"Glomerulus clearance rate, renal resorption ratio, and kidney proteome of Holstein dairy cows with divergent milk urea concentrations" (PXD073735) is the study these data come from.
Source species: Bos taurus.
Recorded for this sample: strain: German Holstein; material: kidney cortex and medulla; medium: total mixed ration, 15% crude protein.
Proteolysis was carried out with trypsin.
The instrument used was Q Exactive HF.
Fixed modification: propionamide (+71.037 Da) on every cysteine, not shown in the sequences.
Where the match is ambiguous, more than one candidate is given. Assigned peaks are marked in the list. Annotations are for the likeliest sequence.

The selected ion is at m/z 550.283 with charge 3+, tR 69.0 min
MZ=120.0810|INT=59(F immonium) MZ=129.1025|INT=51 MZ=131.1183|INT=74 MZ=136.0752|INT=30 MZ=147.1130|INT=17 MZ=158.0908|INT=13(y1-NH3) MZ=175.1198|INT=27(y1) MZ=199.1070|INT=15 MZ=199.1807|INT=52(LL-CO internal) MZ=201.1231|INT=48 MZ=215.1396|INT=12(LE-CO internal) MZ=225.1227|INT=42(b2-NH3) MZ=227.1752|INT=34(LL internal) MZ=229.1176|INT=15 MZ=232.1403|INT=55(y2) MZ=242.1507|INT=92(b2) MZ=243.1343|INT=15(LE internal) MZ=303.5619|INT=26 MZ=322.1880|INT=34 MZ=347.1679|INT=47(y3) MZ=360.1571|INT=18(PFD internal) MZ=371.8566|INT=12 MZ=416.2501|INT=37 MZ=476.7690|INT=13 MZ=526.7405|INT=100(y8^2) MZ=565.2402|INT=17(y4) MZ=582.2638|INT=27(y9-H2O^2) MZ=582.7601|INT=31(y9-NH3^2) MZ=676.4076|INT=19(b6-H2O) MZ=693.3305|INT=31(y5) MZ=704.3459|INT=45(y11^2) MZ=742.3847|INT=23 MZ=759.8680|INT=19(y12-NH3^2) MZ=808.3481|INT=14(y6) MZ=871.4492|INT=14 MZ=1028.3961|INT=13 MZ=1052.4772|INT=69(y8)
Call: LQLLEPFDKW(diox)DGR
ID confidence: very likely, 90%
Next best: none in contention
Modifications: dioxidation on W10 | Theoretical neutral mass: 1647.8257 Da | Share of listed intensity explained: 67% | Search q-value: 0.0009 | Neutral mass: 1647.827 Da | Order taken from the database: L1-Q2, L3-E5, P6-F7